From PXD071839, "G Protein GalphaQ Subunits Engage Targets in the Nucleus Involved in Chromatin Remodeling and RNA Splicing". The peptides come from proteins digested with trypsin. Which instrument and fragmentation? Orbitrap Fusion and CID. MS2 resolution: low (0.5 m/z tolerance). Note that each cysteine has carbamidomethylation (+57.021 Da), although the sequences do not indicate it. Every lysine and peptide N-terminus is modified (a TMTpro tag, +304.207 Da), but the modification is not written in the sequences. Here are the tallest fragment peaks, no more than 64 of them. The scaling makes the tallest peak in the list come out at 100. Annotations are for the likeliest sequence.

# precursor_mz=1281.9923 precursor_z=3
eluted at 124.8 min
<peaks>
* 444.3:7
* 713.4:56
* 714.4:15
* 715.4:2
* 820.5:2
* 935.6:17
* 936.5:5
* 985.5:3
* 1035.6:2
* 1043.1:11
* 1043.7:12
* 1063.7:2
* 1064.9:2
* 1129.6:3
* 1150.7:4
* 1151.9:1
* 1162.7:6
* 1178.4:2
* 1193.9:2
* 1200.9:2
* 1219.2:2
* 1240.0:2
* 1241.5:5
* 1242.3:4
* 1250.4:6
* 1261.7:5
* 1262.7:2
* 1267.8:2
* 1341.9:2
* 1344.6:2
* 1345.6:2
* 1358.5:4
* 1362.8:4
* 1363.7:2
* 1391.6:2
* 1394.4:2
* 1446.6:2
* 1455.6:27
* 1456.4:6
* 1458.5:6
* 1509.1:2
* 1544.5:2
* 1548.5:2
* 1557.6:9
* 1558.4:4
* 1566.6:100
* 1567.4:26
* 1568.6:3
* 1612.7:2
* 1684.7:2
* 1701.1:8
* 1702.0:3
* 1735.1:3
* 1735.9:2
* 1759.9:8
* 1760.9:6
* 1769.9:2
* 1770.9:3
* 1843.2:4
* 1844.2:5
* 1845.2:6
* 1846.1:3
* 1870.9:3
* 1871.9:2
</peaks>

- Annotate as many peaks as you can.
  444.3 = y4+, 713.4 = y7+, 1129.6 = y11+, 1345.6 = y13+, 1759.9 = y17+, 1455.6 = y29++, 1735.1 = y35++, 820.5 = b6+, 935.6 = b7+, 1063.7 = b9+, 1162.7 = b10+, 1261.7 = b11+, 1362.8 = b12+, 985.5 = b18++, 1043.1 = b19++, 1200.9 = b22++, 1250.4 = b23++, 1358.5 = b25++, 1458.5 = b27++, 1566.6 = b29++, 1701.1 = b32++, 1557.6 = b29-H2O++, 714.4 = y7+ M+1, 936.5 = b7+ M+1, 1064.9 = b9+ M+1, 1262.7 = b11+ M+1, 1363.7 = b12+ M+1, 1760.9 = y17+ M+1

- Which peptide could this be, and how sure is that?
  ATGSAQDGAVVTPSRPLGDTLTVSEAETDPGDVLGR
Confidence in the match: high